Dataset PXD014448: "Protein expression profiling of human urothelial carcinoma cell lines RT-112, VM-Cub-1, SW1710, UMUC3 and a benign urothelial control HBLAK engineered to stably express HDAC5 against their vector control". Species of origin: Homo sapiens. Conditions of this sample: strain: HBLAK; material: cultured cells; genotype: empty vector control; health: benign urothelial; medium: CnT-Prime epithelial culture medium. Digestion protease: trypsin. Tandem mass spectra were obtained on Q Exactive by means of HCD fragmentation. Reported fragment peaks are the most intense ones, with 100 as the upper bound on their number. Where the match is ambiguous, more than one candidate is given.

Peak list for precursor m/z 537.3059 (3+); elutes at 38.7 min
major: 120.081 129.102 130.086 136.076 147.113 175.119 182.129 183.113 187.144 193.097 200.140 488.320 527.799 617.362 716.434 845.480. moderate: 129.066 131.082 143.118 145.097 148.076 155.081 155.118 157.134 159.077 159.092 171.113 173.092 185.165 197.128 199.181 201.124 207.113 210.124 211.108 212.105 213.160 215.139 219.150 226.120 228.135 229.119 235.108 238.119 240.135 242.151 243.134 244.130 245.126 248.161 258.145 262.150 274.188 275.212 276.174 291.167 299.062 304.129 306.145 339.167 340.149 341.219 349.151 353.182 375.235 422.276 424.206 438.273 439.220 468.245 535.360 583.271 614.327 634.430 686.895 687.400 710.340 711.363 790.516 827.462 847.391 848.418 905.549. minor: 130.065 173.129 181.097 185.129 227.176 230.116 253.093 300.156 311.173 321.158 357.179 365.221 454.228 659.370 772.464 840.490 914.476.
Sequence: (cam)-YQLDKDGVVLFKK
Confidence: favoured
Not ruled out: none found
Measured neutral mass: 1608.896 Da
Explained peaks:
a1 193.097
y1-H2O 129.102
Imm-F 120.081
y1 147.113
Imm-Y 136.076
internal VLFK 488.320
y1-NH3 130.086
y5 634.430
b2 349.151
y4 535.360
y3 422.276
b5 2+ 353.182
y12-NH3 2+ 13C 687.400
y8 905.549
y12-NH3 2+ 686.895
y7 790.516
internal QLD 357.179
a2 321.158